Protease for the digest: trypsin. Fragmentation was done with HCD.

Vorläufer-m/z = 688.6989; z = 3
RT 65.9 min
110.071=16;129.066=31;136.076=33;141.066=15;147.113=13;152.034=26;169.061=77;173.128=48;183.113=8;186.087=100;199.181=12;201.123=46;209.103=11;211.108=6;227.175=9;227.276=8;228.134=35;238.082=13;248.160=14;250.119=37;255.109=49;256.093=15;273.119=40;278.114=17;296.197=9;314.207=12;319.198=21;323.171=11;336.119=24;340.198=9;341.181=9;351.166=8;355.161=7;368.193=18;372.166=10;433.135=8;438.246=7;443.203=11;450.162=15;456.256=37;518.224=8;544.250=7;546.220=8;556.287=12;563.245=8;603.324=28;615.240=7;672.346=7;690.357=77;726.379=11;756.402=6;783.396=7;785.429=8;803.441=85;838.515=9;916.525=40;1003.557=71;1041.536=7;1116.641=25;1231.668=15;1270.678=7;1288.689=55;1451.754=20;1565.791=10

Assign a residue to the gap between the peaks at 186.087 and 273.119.
Between the peaks lies a gap of 87.032, matching serine (S), for which the residue mass is 87.032.

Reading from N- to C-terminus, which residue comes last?
Lysine [K].

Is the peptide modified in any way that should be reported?
No, none to report.

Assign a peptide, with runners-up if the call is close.
GQSLLNYGDLSILSFHATK, almost certain

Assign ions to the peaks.
110.071 imm. H
136.076 imm. Y
147.113 y1
169.061 b2-NH3
173.128 int(SL-CO)
183.113 int(SL-H2O)
186.087 b2
199.181 int(LL-CO)
201.123 int(SL)
209.103 int(HA)
227.175 int(LL)
228.134 int(LN)
248.160 y2
250.119 int(NY-CO)
255.109 b3-H2O
256.093 b3-NH3
273.119 b3
278.114 int(NY)
296.197 int(SLL-H2O)
314.207 int(SLL)
319.198 y3
336.119 int(YGD)
368.193 b4-H2O
372.166 int(SFH)
438.246 y4-H2O
443.203 int(SFHA)
450.162 int(NYGD)
456.256 y4
603.324 y5
672.346 y6-H2O
690.357 y6
726.379 y13^2
783.396 y14^2
785.429 y7-H2O
803.441 y7
916.525 y8
1003.557 y9
1116.641 y10
1231.668 y11
1270.678 y12-H2O
1288.689 y12
1451.754 y13
1565.791 y14